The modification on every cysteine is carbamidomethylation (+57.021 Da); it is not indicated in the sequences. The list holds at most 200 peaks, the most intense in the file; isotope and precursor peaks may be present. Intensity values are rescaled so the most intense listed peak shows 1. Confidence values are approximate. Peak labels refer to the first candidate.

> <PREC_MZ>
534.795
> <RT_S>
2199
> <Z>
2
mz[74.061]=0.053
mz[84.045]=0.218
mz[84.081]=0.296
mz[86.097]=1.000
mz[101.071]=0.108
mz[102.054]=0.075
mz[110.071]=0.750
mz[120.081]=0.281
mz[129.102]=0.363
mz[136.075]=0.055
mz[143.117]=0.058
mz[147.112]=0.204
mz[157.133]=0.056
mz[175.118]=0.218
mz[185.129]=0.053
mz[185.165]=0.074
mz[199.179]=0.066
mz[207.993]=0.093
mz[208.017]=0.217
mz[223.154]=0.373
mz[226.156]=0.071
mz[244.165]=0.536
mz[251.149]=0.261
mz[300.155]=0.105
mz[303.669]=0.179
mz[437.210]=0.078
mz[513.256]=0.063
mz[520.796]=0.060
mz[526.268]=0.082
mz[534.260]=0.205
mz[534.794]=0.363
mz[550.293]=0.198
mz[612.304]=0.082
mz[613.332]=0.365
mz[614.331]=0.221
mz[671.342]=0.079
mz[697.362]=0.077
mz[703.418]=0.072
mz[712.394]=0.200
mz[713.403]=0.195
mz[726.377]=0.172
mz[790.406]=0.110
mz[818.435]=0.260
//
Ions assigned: 147.112 = y1, 244.165 = y2, 703.418 = y6, 818.435 = y7, 251.149 = b2, 437.210 = b4, 550.293 = b5, 697.362 = b6, 129.102 = y1-H2O, 226.156 = y2-H2O, 223.154 = a2, 534.794 = p++, 157.133 = AL-CO internal, 185.129 = AL internal, 300.155 = LDA internal, 84.045 = immonium Q-NH3, 84.081 = immonium K-NH3, 86.097 = immonium L/I, 101.071 = immonium Q, 110.071 = immonium H, 120.081 = immonium F
Interpretation: HLDALFQPK
Posterior probability: 99%
PTMs: none
Monoisotopic mass: 1067.5764 Da
Bonds covered: 7 of 8
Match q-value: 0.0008

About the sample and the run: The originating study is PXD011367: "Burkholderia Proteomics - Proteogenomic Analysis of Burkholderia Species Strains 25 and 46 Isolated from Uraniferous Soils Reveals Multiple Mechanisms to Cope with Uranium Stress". Sample species: Burkholderia sp. H5.7(2011). Cell pellets lysed in SDS buffer with freeze-thaw and bead beating; SDS-PAGE lanes cut into four sections, in-gel trypsin digestion; nanoLC C18 60 min gradient, Q Exactive HF data-dependent MS/MS; three technical replicates. Sample details: strain: SRS-46; genome: SAMN08567954; material: cells; treatment: untreated (no uranium); dose: 0 µM uranium; time: 1 day; medium: 4 M medium with 0.04% yeast extract. Digestion of the proteins employed trypsin.